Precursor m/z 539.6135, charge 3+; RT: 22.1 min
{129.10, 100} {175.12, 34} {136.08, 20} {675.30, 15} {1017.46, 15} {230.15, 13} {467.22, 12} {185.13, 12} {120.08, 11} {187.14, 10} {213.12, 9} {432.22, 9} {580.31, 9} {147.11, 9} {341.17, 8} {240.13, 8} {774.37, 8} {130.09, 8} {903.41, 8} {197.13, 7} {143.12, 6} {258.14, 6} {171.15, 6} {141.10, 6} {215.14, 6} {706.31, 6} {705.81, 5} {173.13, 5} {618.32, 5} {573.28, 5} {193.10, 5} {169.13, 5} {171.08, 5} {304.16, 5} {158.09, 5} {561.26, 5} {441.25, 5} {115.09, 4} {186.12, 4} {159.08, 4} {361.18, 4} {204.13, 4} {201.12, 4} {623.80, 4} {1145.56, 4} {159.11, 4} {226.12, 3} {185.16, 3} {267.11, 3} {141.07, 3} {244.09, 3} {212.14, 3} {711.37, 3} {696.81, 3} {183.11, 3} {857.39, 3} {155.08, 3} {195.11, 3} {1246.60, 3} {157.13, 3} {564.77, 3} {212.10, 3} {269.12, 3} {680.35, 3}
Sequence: [+57.0215]-VTITKNEVNEAADR
Reliability: moderate, 70%
Next best: none close
Interpreted peaks:
- 129.10: a1
- 158.09: y1-NH3
- 175.12: y1
- 187.14: int. TI-CO
- 197.13: int. TI-H2O
- 215.14: int. TI
- 230.15: a2
- 240.13: b2-H2O
- 244.09: int. NE
- 258.14: b2
- 361.18: y3
- 432.22: y4
- 561.26: y5
- 564.77: y10-NH3^2
- 573.28: y10^2
- 623.80: y11^2
- 675.30: y6
- 680.35: y12^2
- 774.37: y7
- 903.41: y8
- 1017.46: y9
- 1145.56: y10
- 1246.60: y11

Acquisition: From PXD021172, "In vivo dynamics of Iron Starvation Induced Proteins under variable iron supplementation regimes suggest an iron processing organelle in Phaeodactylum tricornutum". The sample was sourced from Phaeodactylum tricornutum. Recorded for this sample: material: cells. Peptides were generated by digestion with trypsin. Instrument: Q Exactive Plus.